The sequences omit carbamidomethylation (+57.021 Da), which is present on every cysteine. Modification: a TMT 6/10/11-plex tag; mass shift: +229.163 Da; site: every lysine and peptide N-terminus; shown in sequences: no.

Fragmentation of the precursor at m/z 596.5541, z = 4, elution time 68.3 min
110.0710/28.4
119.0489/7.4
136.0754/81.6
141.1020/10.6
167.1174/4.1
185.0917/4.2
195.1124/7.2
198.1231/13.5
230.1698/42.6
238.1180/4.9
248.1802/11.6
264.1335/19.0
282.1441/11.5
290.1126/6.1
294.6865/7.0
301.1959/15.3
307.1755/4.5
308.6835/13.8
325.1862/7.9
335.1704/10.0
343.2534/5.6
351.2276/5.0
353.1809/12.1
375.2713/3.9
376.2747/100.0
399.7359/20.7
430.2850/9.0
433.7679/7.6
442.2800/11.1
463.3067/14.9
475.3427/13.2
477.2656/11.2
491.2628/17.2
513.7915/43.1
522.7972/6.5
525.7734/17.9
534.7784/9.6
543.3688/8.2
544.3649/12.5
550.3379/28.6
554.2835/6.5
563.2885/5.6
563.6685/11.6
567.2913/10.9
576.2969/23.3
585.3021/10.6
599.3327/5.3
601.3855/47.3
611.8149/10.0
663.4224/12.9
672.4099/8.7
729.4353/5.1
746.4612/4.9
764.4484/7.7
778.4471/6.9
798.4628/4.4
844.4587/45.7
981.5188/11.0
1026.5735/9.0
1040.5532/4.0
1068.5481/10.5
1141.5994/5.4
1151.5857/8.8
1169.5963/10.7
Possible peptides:
#1 LSLEGDHSTPPSAYGS(+79.97)VK, probability 99%
Mods: phosphorylation on S16
Molecular formula: C96[13C]8H166N23[15N]2O36P
Monoisotopic mass: 2382.1874 Da
Interpreted peaks:
110.0710/28.4 "imm. H"
119.0489/7.4 "unknown"
136.0754/81.6 "imm. Y"
141.1020/10.6 "unknown"
167.1174/4.1 "int. PP-28"
185.0917/4.2 "int. PS"
195.1124/7.2 "int. PP"
198.1231/13.5 "unknown"
230.1698/42.6 "whole tag"
238.1180/4.9 "unknown"
248.1802/11.6 "unknown"
264.1335/19.0 "int. PPS-18"
282.1441/11.5 "int. PPS"
290.1126/6.1 "unknown"
294.6865/7.0 "unknown"
301.1959/15.3 "y4-98(2+)"
307.1755/4.5 "unknown"
308.6835/13.8 "unknown"
325.1862/7.9 "unknown"
335.1704/10.0 "unknown"
343.2534/5.6 "b1"
351.2276/5.0 "unknown"
353.1809/12.1 "int. PPSA"
375.2713/3.9 "unknown"
376.2747/100.0 "y1"
399.7359/20.7 "unknown"
430.2850/9.0 "b2"
433.7679/7.6 "unknown"
442.2800/11.1 "unknown"
463.3067/14.9 "unknown"
475.3427/13.2 "y2"
477.2656/11.2 "unknown"
491.2628/17.2 "b7(2+)"
513.7915/43.1 "unknown"
522.7972/6.5 "unknown"
525.7734/17.9 "b8-18(2+)"
534.7784/9.6 "b8(2+)"
543.3688/8.2 "b3"
544.3649/12.5 "y3-98"
550.3379/28.6 "unknown"
554.2835/6.5 "unknown"
563.2885/5.6 "unknown"
563.6685/11.6 "unknown"
567.2913/10.9 "unknown"
576.2969/23.3 "b9-18(2+)"
585.3021/10.6 "b9(2+)"
599.3327/5.3 "unknown"
601.3855/47.3 "y4-98"
611.8149/10.0 "unknown"
663.4224/12.9 "unknown"
672.4099/8.7 "b4"
729.4353/5.1 "b5"
746.4612/4.9 "unknown"
764.4484/7.7 "y5-98"
778.4471/6.9 "unknown"
798.4628/4.4 "unknown"
844.4587/45.7 "b6"
981.5188/11.0 "b7"
1026.5735/9.0 "unknown"
1040.5532/4.0 "a8"
1068.5481/10.5 "b8"
1141.5994/5.4 "a9"
1151.5857/8.8 "b9-18"
1169.5963/10.7 "b9"

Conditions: Sample source (organism): Homo sapiens. Recorded for this sample: material: biliary tract cancer cells; strain: KKU-100; time: 15 min; extract: Fe(III)-IMAC phosphopeptide enrichment. The digesting enzyme was trypsin. Spectrometer: Q Exactive.